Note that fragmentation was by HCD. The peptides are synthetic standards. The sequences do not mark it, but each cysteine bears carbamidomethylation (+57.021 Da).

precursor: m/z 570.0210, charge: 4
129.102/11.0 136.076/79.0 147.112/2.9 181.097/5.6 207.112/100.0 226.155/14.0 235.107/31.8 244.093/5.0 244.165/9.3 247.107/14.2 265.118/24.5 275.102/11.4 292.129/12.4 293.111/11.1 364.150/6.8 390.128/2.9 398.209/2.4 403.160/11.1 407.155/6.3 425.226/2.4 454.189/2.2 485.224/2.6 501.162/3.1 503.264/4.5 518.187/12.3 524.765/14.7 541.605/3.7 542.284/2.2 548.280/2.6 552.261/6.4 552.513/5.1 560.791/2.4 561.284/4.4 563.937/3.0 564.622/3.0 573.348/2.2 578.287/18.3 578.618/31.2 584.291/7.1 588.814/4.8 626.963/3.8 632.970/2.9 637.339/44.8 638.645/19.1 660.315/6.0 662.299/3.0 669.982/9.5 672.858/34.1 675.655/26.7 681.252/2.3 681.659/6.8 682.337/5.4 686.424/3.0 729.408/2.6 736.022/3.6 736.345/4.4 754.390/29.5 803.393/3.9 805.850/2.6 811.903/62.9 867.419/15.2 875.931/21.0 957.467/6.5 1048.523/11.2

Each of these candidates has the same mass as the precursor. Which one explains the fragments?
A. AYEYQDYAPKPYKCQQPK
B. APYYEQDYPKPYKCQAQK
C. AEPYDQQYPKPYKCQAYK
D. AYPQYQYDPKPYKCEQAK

The answer is A. Matching b and y ions: 20 for A, 2 for B, 3 for C and 6 for D.

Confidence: 99%
Explained peaks: 129.102 -> y1-H2O, 136.076 -> Imm-Y, 147.112 -> y1, 207.112 -> a2, 226.155 -> y2-H2O, 235.107 -> b2, 244.093 -> internal QD, 244.165 -> y2, 265.118 -> internal YE-CO, 275.102 -> internal YE-H2O, 292.129 -> internal YQ, 293.111 -> internal YE, 364.150 -> b3, 407.155 -> internal YQD, 425.226 -> y10+++, 503.264 -> y12+++, 524.765 -> y8++, 541.605 -> y13+++, 552.261 -> y17++++, 552.513 -> y17++++ isotope, 584.291 -> y14+++, 588.814 -> y9++, 637.339 -> y10++, 638.645 -> y15+++, 660.315 -> y5, 672.858 -> y11++, 681.659 -> y16+++, 754.390 -> y12++, 803.393 -> y13-NH3++, 811.903 -> y13++, 867.419 -> y14-NH3++, 875.931 -> y14++, 957.467 -> y15++, 1048.523 -> y8